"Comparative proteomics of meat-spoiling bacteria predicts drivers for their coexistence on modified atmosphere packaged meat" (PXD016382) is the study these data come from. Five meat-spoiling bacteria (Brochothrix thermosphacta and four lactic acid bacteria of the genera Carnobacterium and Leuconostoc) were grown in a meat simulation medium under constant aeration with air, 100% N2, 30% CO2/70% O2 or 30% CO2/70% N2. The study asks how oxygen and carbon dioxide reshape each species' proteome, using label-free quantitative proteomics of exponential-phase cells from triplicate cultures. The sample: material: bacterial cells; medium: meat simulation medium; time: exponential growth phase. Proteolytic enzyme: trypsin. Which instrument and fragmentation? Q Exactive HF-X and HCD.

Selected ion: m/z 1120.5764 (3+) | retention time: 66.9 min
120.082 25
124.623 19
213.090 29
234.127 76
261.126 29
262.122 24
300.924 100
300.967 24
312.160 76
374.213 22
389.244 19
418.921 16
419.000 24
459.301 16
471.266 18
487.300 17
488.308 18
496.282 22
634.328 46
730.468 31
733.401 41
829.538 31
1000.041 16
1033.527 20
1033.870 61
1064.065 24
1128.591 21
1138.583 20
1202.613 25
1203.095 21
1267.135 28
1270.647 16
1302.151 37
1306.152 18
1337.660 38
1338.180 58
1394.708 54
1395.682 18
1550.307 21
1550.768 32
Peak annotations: 730.468 y6; 829.538 y7 +V; 1000.041 y17^2+; 1064.065 y19^2+ +GA; 1128.591 y20^2+ +E; 1302.151 y23^2+ +AEM[Oxidation]; 1337.660 y24^2+ +A; 1033.527 y28^3+; 262.122 b2 +NF; 234.127 a2; 312.160 PDV internal; 459.301 FVIV internal; 496.282 PDVLA internal; 120.082 imm(F); 1033.870 y28^3+ isotope
Putative peptide: NFPDVLAAEM[Oxidation]EGAAIAQVC[Carbamidomethyl]HQFDVPFVIVR (probable)
Chemical formula: C151H231N39O44S2
Calculated monoisotopic mass: 3358.6479 Da
Precursor mass error: +17.7 ppm
Explained intensity: 42%
Cleavages seen: 8 of 29
Observed mass: 3358.707 Da
Stretches of unproven order: N1-F2, P3-L6, A8-M10, G12-A13, A14-D23, P25-R30